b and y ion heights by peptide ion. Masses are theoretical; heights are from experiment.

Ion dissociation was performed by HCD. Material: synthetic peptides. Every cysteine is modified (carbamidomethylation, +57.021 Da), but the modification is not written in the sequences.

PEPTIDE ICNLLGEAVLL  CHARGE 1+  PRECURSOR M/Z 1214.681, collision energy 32
274.1220 33 b2
388.1649 100 b3
501.2490 62 b4
614.3331 9 b5
800.3971 8 b7
871.4342 14 b8
970.5026 7 b9

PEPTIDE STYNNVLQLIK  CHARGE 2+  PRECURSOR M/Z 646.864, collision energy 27
147.1128 68 y1
189.0870 46 b2
260.1969 33 y2
352.1503 4 b3
373.2809 32 y3
466.1932 7 b4
471.2926 2 y8++
501.3395 44 y4
552.8242 40 y9++
580.2361 9 b5
603.3481 3 y10++
614.4236 100 y5
679.3046 12 b6
713.4920 38 y6
792.3887 4 b7
827.5349 64 y7
920.4472 4 b8
941.5778 95 y8
1033.5312 8 b9
1104.6411 60 y9
1146.6154 4 b10

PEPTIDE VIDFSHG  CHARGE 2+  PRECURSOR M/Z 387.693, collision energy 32
213.0982 100 y2
213.1598 9 b2
300.1302 48 y3
447.1987 19 y4
562.2256 61 y5
675.3097 16 y6

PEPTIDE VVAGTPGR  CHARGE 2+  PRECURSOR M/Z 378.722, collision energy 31
175.1190 5 y1
199.1441 16 b2
329.1932 10 y3
430.2408 2 y4
487.2623 19 y5
558.2994 100 y6
657.3679 11 y7

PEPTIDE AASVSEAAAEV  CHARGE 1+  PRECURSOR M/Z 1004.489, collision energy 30
143.0815 25 b2
230.1135 42 b3
329.1819 28 b4
545.2566 64 b6
616.2937 100 b7
687.3308 75 b8
758.3679 31 b9

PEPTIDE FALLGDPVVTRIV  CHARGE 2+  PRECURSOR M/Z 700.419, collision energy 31
219.1128 46 b2
332.1969 54 b3
387.2714 2 y3
392.2580 6 y7++
445.2809 4 b4
449.7715 1 y8++
488.3191 9 y4
587.3875 7 y5
591.3663 2 y11++
617.3293 6 b6
686.4559 3 y6
783.5087 100 y7
898.5356 11 y8
955.5571 66 y9
1068.6411 28 y10
1181.7252 7 y11
1252.7623 2 y12

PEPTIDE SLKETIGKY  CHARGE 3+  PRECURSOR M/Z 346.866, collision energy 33
182.0812 20 y1
201.1234 14 b2
240.6445 2 y4++
310.1761 26 y2
329.2183 6 b3
367.1976 100 y3
419.7371 9 y7++
458.2609 28 b4
476.2791 1 y8++
480.2816 15 y4
559.3086 38 b5
581.3293 7 y5
710.3719 9 y6
838.4669 2 y7

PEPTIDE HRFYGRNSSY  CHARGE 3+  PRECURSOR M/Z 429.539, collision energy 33
147.5873 16 b2++
182.0812 100 y1
221.1215 7 b3++
269.1132 14 y2
294.1673 17 b2
302.6532 4 b4++
409.2144 20 b6++
441.2357 6 b3
466.2359 32 b7++
509.7519 51 b8++
553.2679 61 b9++
575.2755 38 y9++
604.2991 5 b4
626.2892 5 y5
661.3205 4 b5
683.3107 22 y6
846.3741 8 y7
993.4424 7 y8

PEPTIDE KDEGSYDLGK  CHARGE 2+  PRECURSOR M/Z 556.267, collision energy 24
147.1128 14 y1
204.1343 27 y2
244.1292 17 b2
317.2183 72 y3
373.1718 8 b3
432.2453 6 y4
517.2253 1 b5
595.3086 5 y5
680.2886 4 b6
682.3406 4 y6
739.3621 24 y7
795.3156 69 b7
868.4047 35 y8
908.3996 17 b8
965.4211 16 b9
983.4316 100 y9

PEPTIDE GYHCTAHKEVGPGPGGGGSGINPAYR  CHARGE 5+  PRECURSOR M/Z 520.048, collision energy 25
175.1190 3 y1
253.6397 40 y4++
310.6612 14 y5++
338.1823 6 y2
358.1510 2 b3
409.2194 11 y3
414.1663 2 b7++
446.5400 3 b12+++
465.5472 3 b13+++
478.2138 2 b8++
497.8981 5 b14+++
506.2722 100 y4
516.9053 6 b15+++
535.9124 5 b16+++
553.2729 1 y12++
554.9196 4 b17+++
573.9267 10 b18+++
592.2693 3 b10++
601.7993 1 y13++
602.9374 16 b19+++
620.3151 38 y5
620.7800 4 b11++
621.9446 54 b20+++
630.3100 3 y14++
659.6392 2 b21+++
697.6536 6 b22+++
697.8171 20 b13++
774.8542 3 b15++
790.4206 1 y7
803.3650 3 b16++
831.8757 3 b17++
860.3865 4 b18++
903.9025 3 b19++
932.4132 50 b20++
988.9552 4 b21++

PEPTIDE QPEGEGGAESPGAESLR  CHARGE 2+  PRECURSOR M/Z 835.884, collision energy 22
175.1190 6 y1
226.1186 1 b2
288.2030 4 y2
355.1612 4 b3
375.2350 15 y3
504.2776 11 y4
541.2253 4 b5
565.7755 2 y12++
575.3148 1 y5
598.2467 2 b6
630.2968 3 y13++
632.3362 5 y6
658.8075 12 y14++
723.3288 13 y15++
726.3053 3 b8
729.3890 100 y7
771.8552 8 y16++
816.4210 65 y8
855.3479 4 b9
942.3799 4 b10
945.4636 33 y9
1016.5007 13 y10
1073.5222 17 y11
1130.5437 52 y12
1259.5862 3 y13
1316.6077 6 y14
1445.6503 3 y15

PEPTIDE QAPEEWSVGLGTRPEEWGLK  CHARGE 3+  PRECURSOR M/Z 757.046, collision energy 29
147.1128 9 y1
200.1030 19 b2
260.1969 2 y2
297.1557 1 b3
317.2183 6 y3
503.2976 10 y4
586.8066 6 y10++
632.3402 3 y5
643.3486 3 y11++
671.8593 21 y12++
721.3936 14 y13++
764.9095 41 y14++
857.9492 44 y15++
858.4356 46 y7
922.4705 34 y16++
986.9918 23 y17++
1014.5367 2 y8
1035.5182 100 y18++
1062.0133 1 b19++
1071.0367 2 y19++
1172.6058 5 y10
1285.6899 2 y11
1342.7114 5 y12
1441.7798 2 y13
1528.8118 2 y14

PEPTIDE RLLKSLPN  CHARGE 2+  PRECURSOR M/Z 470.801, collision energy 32
133.0608 5 y1
230.1135 100 y2
299.7054 2 b5++
343.1976 4 y3
356.2474 3 b6++
383.2765 4 b3
404.7738 3 b7++
511.3715 10 b4
598.4035 18 b5
711.4875 55 b6

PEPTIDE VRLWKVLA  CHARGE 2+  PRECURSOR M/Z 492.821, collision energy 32
203.1390 53 y2
256.1768 6 b2
302.2074 2 y3
342.2212 10 b5++
369.2609 6 b3
391.7554 67 b6++
430.3024 3 y4
448.2975 47 b7++
555.3401 36 b4
683.4351 100 b5
782.5035 54 b6